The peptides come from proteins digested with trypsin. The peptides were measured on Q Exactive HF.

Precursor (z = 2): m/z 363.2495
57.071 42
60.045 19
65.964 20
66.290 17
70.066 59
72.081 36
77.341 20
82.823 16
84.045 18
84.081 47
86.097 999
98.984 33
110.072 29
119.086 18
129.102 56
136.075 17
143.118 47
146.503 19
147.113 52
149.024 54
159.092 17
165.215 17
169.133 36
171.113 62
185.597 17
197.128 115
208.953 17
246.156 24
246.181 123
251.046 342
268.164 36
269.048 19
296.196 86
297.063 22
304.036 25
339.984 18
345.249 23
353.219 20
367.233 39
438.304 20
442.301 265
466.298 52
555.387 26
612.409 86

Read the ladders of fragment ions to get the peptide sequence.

Precursor: m/z 363.2495; charge: 2+; neutral mass: 724.484 Da.

y series, C-terminal residue first, counted from water plus a proton (19.018):
y1 147.113: +128.095 = K
y2 246.181: +99.068 = V
y3 345.249: +99.068 = V
y4 442.301: +97.052 = P
y5 555.387: +113.086 = L/I
y6 612.409: +57.022 = G
MH+ minus the last y ion: 113.08 = L/I

The matching sequence is LGLPVVK, which has a calculated mass of 724.485 Da. The ladders do not distinguish L from I.

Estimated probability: 99%
Labelled peaks:
86.097: L/I immonium
442.301: y4
246.181: y2
197.128: int(PV)
612.409: y6
296.196: int(PVV)
171.113: b2
70.066: P immonium
129.102: y1-H2O
147.113: y1
143.118: a2
84.081: K-NH3 immonium
367.233: int(GLPV)
268.164: int(GLP)
169.133: int(PV-CO)
72.081: V immonium
555.387: y5
345.249: y3